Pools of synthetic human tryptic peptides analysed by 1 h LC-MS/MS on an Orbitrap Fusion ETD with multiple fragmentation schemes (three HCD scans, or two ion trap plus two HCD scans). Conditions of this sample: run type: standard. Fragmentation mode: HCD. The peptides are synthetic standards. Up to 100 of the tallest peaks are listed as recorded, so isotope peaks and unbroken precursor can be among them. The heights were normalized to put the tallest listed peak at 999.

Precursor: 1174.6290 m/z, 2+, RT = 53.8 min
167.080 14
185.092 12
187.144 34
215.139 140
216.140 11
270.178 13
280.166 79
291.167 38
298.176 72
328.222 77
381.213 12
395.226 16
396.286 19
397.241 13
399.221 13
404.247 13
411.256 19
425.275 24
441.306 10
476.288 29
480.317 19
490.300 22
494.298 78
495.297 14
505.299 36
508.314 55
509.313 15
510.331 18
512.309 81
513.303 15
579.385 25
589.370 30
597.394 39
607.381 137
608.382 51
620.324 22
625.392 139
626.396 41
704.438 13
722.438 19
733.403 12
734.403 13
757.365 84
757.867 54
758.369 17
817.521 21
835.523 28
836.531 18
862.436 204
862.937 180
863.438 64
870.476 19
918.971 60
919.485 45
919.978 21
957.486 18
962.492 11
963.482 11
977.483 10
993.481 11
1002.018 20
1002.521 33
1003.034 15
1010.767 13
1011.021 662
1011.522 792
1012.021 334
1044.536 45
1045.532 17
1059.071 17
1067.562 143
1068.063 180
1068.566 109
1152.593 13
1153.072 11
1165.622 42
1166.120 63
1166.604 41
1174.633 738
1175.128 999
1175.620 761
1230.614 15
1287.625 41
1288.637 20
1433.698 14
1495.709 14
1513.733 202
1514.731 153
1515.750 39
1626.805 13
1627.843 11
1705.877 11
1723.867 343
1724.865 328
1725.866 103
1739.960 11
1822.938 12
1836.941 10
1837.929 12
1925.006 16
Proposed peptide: TLLPSLPLPEGWSSHLDTLGSK [very high, 99%]
PTMs: none; Calculated mass: 2347.2424 Da; Precursor mass error: +0.5 ppm; Intensity explained: 93%; Backbone bonds with an ion: 17 of 21
Ion assignments:
internal PS-H2O	167.080
internal PS	185.092
a2	187.144
b2	215.139
b2+i	216.140
internal LPS-H2O	280.166
y3	291.167
internal LPS	298.176
b3	328.222
internal PSLP	395.226
y4	404.247
b4	425.275
b5-H2O	494.298
b5-H2O+i	495.297
y5	505.299
internal PSLPL	508.314
internal PSLPL+i	509.313
b5	512.309
a6	597.394
b6-H2O	607.381
b6-H2O+i	608.382
y6	620.324
b6	625.392
b6+i	626.396
b7-H2O	704.438
b7	722.438
y7	733.403
y14(2+)	757.365
y14(2+)+i	757.867
y14(2+)+2i	758.369
b8-H2O	817.521
b8	835.523
b8+i	836.531
y16(2+)	862.436
y16(2+)+i	862.937
y16(2+)+2i	863.438
y8	870.476
y17(2+)	918.971
y9	957.486
y18(2+)	962.492
y19-H2O(2+)	1002.018
y19-NH3(2+)	1002.521
y19(2+)	1011.021
y19(2+)+i	1011.522
y19(2+)+2i	1012.021
y10	1044.536
y10+i	1045.532
y20(2+)	1067.562
y20(2+)+i	1068.063
y20(2+)+2i	1068.566
parent-H2O(2+)	1165.622
parent-H2O(2+)+i	1166.120
parent(2+)	1174.633
parent(2+)+i	1175.128
parent(2+)+2i	1175.620
y11	1230.614
y12	1287.625
y12+i	1288.637
y14-H2O	1495.709
y14	1513.733
y14+i	1514.731
y15	1626.805
y16-H2O	1705.877
y16	1723.867
y16+i	1724.865
y16+2i	1725.866
y17	1836.941
y17+i	1837.929